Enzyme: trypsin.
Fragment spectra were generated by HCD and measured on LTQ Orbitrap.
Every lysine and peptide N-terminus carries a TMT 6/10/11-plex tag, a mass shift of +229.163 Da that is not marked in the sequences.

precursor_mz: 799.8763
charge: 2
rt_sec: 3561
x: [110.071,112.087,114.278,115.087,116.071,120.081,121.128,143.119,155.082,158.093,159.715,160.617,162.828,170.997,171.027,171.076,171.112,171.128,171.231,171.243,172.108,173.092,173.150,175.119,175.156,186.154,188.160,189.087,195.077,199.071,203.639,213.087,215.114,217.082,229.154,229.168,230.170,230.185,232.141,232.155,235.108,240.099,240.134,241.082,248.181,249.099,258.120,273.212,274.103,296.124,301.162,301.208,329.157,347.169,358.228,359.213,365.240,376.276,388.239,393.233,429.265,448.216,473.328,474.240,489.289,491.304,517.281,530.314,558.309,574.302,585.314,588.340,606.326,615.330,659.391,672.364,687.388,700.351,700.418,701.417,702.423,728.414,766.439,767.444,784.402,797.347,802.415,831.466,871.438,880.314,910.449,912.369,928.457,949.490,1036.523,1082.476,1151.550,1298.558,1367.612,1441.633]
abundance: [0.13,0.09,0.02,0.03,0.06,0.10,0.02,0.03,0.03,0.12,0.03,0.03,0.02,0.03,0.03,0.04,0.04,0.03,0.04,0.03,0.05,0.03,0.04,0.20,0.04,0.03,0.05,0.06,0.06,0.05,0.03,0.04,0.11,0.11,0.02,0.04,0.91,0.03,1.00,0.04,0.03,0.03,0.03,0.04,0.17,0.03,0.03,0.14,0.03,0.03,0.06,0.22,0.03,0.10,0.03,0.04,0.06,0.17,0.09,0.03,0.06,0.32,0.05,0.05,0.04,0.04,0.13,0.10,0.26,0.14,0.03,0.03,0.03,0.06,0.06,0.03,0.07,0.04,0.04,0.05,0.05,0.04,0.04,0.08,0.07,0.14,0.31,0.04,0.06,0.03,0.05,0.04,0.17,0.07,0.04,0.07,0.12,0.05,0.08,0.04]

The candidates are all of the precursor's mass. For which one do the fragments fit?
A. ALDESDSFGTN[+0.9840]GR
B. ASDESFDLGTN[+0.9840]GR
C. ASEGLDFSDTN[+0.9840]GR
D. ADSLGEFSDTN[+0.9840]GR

C fits best. For the b and y ions, the match counts are 8 for A, 9 for B, 18 for C and 12 for D.

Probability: 99%
Ions assigned:
immonium R-NH3	112.09
immonium F	120.08
int. GL-CO	143.12
y1-NH3	158.09
int. GL	171.11
y1	175.12
int. SE-CO	189.09
int. SE-H2O	199.07
y2-NH3	215.11
int. SE	217.08
cleaved tag	230.17
y2	232.14
int. FS	235.11
a1	273.21
int. SEG	274.10
b1	301.21
y3-H2O	329.16
y3	347.17
b2	388.24
y4	448.22
a3	489.29
b3	517.28
b4	574.30
a5	659.39
b5	687.39
b6-H2O	784.40
y7	797.35
b6	802.42
y8	912.37
b7	949.49
b8	1036.52
y10	1082.48
b9	1151.55
y12	1298.56
b11	1367.61